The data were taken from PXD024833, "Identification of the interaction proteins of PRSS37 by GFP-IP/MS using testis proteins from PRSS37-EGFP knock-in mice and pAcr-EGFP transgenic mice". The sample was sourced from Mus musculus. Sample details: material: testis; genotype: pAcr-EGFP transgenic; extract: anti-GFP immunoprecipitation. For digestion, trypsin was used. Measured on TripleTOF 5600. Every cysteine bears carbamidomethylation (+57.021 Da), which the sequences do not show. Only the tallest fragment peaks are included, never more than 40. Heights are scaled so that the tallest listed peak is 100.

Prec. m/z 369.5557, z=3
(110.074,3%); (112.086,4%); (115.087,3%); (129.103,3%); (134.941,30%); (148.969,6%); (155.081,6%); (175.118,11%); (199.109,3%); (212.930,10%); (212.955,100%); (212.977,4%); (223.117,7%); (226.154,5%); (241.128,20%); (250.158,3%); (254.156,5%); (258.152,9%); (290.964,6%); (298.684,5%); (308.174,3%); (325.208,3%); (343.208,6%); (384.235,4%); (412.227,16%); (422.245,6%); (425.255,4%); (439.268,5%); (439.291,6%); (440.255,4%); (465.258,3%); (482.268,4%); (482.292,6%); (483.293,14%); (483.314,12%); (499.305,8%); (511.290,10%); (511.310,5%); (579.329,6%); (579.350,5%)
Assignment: TRPGVPPARR 0.99
Elemental formula: C47H83N19O12 | Calculated mass: 1105.6469 Da | Error: -1.4 ppm | Share of listed intensity explained: 28% | Bonds covered: 5 of 9 | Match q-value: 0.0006 | Protein's organism: Mus musculus | Neutral mass: 1105.645 Da | Order taken from the database: T1-R2, P3-G4, P7-R9
Ion assignments: {"y(1)": 175.12, "y(4)": 499.31, "y(4)++": 250.16, "y(5)++": 298.68, "y(8)++": 425.26, "b(2)": 258.15, "b(4)": 412.23, "b(5)": 511.29, "y(4)-NH3": 482.29, "y(5)-NH3": 579.33, "b(2)-NH3": 241.13, "a(4)": 384.24, "imm R-NH3": 112.09}